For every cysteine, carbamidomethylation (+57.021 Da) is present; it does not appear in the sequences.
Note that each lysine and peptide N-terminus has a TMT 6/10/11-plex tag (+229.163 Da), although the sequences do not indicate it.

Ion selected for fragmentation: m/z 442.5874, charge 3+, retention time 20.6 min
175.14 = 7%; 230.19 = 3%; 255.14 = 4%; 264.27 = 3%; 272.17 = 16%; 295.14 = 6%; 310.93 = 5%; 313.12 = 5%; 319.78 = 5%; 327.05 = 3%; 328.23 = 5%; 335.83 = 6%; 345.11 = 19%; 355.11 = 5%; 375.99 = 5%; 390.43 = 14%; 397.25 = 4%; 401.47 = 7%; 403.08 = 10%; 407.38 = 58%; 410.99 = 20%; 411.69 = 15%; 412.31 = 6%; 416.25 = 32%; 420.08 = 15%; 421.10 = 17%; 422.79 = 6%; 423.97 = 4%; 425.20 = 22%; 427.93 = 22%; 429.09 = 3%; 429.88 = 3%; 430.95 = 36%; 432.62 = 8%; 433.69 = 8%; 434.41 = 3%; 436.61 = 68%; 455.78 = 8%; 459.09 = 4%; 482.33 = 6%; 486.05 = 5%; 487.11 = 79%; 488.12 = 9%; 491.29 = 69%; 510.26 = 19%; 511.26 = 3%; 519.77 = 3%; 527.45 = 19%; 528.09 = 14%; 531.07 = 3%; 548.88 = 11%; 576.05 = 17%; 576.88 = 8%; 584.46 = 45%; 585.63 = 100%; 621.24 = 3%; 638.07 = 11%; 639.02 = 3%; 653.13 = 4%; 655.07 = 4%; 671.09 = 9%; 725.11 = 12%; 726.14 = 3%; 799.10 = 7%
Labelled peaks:
y1: 175.14
y2: 272.17
b1: 345.11
b2: 416.25
y7^2: 420.08
precursor-18^3: 436.61
y8^2: 455.78
b3: 487.11
b3 M+1: 488.12
y9^2: 491.29
y4-17: 510.26
y4-17 M+1: 511.26
y4: 527.45
b8^2: 528.09
b4: 584.46
Sequences that fit:
- DAAPSQVRPR (confidence 99%)
Chemical formula: C53[13C]4H97N18[15N]O17 | Calculated mass: 1324.7414 Da | Mass error: -0.8 ppm | Share of listed intensity explained: 44% | Backbone bonds with an ion: 7 of 9 | Protein match: Calmodulin-binding transcription activator 1 (Camta1, A2A891) | Location: 1349-1358

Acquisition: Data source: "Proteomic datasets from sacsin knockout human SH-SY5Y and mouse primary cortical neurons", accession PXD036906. Biological source: Mus musculus. Digestion: trypsin. The fragmentation method was CID. Fragments were measured at unit resolution, so match them within 0.5 m/z.